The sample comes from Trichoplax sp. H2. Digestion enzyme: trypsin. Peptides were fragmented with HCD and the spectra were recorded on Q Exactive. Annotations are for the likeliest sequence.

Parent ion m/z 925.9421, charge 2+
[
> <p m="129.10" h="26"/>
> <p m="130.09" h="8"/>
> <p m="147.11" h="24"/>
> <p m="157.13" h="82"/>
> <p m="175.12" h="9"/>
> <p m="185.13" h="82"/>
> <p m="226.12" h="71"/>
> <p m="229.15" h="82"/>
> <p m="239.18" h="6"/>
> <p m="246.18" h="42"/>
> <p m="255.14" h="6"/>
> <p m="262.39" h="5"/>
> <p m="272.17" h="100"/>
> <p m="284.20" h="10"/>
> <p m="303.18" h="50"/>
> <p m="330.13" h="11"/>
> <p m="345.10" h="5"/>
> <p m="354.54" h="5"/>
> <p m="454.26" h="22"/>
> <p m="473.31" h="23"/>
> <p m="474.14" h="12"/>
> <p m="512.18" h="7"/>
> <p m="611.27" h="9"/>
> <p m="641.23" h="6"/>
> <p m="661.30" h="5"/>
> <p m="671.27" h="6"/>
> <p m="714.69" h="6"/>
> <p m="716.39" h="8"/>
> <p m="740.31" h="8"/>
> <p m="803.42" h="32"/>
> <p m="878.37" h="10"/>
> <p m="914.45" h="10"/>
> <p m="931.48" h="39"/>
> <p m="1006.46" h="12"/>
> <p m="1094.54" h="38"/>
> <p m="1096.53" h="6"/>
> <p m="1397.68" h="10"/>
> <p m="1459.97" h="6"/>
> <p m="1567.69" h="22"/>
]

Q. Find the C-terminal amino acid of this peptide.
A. Residue: lysine (K).

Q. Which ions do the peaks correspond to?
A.
y1 +K 147.11
y2 +V 246.18
y4 +NI 473.31
y6 +NE 716.39
y7 +S 803.42
y8 +Q 931.48
y9 +Y 1094.54
y13 1567.69
b2 +AL 185.13
b3 +V 284.20
y1-18 129.10
y1-17 130.09
y2-17 229.15
y8-17 914.45
b6-17 611.27
b7-17 740.31
a2 157.13
int(VDD) 330.13
int(DDN) 345.10
int(DDNE) 474.14

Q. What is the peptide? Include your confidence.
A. ALVDDNEYQSNENIVK
Probability: 0.99
Runners-up: -